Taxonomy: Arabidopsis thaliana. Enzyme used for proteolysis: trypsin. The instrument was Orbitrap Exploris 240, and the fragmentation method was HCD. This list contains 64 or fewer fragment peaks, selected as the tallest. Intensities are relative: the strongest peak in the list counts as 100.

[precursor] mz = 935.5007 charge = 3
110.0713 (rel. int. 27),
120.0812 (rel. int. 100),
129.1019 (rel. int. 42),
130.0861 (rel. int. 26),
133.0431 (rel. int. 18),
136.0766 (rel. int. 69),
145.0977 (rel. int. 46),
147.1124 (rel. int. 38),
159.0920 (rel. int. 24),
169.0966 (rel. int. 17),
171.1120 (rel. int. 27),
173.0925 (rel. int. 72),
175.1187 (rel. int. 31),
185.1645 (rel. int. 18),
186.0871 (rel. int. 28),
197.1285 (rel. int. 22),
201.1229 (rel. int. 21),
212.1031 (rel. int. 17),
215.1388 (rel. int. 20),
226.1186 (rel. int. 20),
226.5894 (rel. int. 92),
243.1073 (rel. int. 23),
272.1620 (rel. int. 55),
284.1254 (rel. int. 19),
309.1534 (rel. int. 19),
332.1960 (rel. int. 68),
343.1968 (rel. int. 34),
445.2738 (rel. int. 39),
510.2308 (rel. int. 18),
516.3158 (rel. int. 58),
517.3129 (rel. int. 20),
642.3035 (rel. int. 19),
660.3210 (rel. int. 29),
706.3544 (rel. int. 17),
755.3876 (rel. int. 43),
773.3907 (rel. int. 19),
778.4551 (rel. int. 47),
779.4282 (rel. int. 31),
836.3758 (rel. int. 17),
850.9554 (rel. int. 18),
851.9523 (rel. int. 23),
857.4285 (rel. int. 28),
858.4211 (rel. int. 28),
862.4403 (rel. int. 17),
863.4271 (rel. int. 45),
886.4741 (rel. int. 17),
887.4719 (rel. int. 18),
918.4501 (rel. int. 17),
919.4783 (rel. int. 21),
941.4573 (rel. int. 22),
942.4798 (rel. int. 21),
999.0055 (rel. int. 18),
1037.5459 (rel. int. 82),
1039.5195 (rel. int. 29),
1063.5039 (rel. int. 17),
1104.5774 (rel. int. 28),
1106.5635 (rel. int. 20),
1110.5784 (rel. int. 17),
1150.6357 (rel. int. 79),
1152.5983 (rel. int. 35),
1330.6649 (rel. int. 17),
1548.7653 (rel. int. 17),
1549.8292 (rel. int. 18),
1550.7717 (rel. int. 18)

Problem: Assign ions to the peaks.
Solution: y9+ at 1037.5459; y10+ at 1150.6357; b2+ at 173.0925; Y immonium at 136.0766; y3+ at 332.1960; y5+ at 516.3158; b3+ at 272.1620; y7+ at 778.4551; a2+ at 145.0977; b8-H2O+ at 755.3876; y1-H2O+ at 129.1019; y4+ at 445.2738; y1+ at 147.1124; b4+ at 343.1968; b7+ at 660.3210; internal QG at 186.0871; internal AV at 171.1120; y1-NH3+ at 130.0861; internal NQ at 243.1073; internal TI-H2O at 197.1285; internal TI at 215.1388; b7-H2O+ at 642.3035; b8+ at 773.3907; C(cam) immonium at 133.0431; b9+ iso1 at 887.4719; b11-H2O+ at 1110.5784; b9+ at 886.4741

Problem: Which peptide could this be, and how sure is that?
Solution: TAVATDTILNQQGQNVIC[+57.0215]VYVAIGQK
Probability: 0.99

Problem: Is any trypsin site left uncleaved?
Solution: Zero.

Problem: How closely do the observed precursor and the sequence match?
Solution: Calculated m/z 935.4919 implies an error of +9.4 ppm.

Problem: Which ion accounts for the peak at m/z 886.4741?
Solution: It is b9+ at m/z 886.4741: the first 9 residues (TAVATDTIL), charge 1+.